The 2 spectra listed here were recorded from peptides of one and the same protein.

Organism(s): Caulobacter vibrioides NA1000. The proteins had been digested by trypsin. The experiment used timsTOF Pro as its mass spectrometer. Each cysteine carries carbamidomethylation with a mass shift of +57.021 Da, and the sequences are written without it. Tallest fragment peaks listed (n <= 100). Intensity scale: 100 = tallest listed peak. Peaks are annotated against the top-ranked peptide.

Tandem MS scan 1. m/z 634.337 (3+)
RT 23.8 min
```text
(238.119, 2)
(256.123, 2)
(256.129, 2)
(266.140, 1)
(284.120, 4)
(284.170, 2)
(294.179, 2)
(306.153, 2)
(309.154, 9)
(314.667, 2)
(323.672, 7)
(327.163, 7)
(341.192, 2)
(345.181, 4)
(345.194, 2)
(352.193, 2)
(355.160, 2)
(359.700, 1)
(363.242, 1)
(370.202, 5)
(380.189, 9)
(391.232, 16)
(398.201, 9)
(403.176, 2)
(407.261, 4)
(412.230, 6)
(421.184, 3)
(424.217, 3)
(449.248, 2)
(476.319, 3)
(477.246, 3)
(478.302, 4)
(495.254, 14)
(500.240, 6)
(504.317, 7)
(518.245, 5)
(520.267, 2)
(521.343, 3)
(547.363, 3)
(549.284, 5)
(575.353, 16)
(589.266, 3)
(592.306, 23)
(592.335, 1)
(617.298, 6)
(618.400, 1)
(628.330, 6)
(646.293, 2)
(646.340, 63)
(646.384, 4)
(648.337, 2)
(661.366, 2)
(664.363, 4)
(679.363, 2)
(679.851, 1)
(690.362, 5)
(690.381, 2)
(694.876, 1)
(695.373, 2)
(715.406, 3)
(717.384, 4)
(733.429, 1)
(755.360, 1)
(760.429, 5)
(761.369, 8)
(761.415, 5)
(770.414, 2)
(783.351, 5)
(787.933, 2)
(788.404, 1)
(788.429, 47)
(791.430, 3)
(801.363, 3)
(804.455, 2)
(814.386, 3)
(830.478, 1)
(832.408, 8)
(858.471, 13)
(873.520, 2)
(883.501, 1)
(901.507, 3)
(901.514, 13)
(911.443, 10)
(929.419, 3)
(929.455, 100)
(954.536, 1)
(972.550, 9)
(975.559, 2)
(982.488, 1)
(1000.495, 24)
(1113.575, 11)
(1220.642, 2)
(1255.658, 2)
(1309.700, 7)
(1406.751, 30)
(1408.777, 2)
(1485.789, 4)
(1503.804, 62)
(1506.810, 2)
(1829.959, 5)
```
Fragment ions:
929.46	y9
646.34	y6
1503.80	y15
788.43	b9
1406.75	y14
1000.50	y10
592.31	b7
391.23	int. PPPV
575.35	int. PPPVLA
495.25	b6
901.51	b10
1113.58	y11
911.44	y9-H2O
380.19	b5-H2O
398.20	b5
972.55	b11
309.15	b4-H2O
761.37	y7
832.41	y8
1309.70	y13
327.16	b4
323.67	y6^2
504.32	int. PPPVL
412.23	y4
628.33	p-H2O^3
549.28	y5
1829.96	y19
760.43	a9
1485.79	y15-H2O
407.26	int. PPVL
478.30	int. PPVLA
477.25	b6-H2O
424.22	int. PASAP
421.18	int. ADPH
814.39	y8-H2O
341.19	y3
695.37	y14-NH3^2
294.18	int. PPV
238.12	int. PAS-H2O
787.93	y16^2
770.41	b9-H2O
306.15	int. PHA
284.17	y2
355.16	int. APAD
256.13	int. PAS
1255.66	b14
873.52	a10
982.49	y10-H2O
694.88	y14-H2O^2
883.50	b10-H2O
954.54	b11-H2O
Shortlist:
- APASAPPPVLAPADPHAGHK, 0.98

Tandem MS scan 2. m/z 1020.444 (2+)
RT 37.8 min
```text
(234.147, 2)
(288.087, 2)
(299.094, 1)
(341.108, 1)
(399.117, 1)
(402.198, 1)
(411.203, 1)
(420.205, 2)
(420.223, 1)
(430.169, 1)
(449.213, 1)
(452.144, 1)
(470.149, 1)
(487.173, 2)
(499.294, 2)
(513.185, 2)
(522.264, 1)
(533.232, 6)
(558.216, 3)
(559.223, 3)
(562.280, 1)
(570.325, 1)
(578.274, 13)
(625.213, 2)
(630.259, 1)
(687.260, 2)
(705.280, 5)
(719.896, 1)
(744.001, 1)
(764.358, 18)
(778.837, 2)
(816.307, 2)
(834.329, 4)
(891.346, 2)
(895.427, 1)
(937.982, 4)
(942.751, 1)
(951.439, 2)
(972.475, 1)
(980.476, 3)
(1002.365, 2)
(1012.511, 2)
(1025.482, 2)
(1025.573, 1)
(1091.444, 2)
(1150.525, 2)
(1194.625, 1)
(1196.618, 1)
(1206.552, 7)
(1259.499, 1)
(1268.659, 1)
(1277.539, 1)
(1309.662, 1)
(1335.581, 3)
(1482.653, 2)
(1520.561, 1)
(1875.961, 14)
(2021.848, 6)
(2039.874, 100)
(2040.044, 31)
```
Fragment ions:
2039.87	p
764.36	y7
578.27	y6
1206.55	y11
705.28	b7
834.33	b8
558.22	b6
1335.58	y12
816.31	b8-H2O
1002.37	b10-NH3
1482.65	y13
234.15	y2
420.21	y4
288.09	b3
687.26	b7-H2O
487.17	b5
891.35	b9
341.11	b4-H2O
402.20	y4-H2O
470.15	b5-NH3
1259.50	b12-NH3
Shortlist:
- GDDAQAFEGQAWWGTDASK, 0.99

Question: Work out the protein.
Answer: Copper resistance protein B (CCNA_01016, A0A0H3C699).

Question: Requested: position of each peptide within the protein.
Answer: APASAPPPVLAPADPHAGHK (34-53), GDDAQAFEGQAWWGTDASK (125-143).

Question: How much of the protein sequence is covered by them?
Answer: covered=39; length=302 residues; coverage=13%